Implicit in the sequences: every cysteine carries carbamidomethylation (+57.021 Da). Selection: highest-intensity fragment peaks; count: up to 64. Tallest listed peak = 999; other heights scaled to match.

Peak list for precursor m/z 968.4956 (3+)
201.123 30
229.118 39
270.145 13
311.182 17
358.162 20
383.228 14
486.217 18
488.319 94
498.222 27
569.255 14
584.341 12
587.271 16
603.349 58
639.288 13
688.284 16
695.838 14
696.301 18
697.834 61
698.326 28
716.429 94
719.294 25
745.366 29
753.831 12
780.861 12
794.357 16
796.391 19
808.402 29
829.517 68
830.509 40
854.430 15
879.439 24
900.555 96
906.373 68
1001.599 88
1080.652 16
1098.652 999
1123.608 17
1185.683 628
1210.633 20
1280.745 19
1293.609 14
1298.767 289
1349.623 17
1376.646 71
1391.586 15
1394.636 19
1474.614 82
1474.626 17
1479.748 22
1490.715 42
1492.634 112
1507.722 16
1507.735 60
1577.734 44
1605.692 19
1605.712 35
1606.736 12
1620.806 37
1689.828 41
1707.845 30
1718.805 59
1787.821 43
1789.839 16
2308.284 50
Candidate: VEEAS(+79.97)PGRPSSVDTLLSPTALIDSILR, 0.98
Formula: C122H208N33O46P
Precursor error: -1.3 ppm
Explained intensity: 82%
Cleavages seen: 15 of 26
Species: Homo sapiens
Measured neutral mass: 2902.465 Da
Order taken from the database: V1-E2, A4-S5, P6-R8, P9-D13, S24-R27
Peak labels: 488.319 y4, 603.349 y5, 716.429 y6, 829.517 y7, 900.555 y8, 1001.599 y9, 1098.652 y10, 1185.683 y11, 1298.767 y12, 2308.284 y22, 229.118 b2, 358.162 b3, 906.373 b8, 1391.586 b13, 696.301 b13 2+, 1492.634 b14, 1605.712 b15, 1718.805 b16, 1080.652 y10-H2O, 584.341 y11-H2O 2+, 498.222 b5-H3PO4, 808.402 b8-H3PO4, 1293.609 b13-H3PO4, 1474.626 b14-H2O, 697.834 b14-H3PO4 2+, 1507.735 b15-H3PO4, 794.357 b15-H2O 2+, 1707.845 b17-H3PO4, 1787.821 b17-H2O, 854.430 b17-H3PO4 2+, 201.123 a2, 270.145 internal PTA, 311.182 internal PGR, 383.228 internal PTAL, 486.217 internal PSSVD, 587.271 internal PSSVDT

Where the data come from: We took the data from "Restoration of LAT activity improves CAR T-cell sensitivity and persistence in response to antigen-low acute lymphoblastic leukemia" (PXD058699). Species of origin: Homo sapiens. Proteolytic enzyme: trypsin. The spectra were recorded on Q Exactive HF-X. Where isotope peaks gave a fragment's charge, it was converted to its singly charged m/z.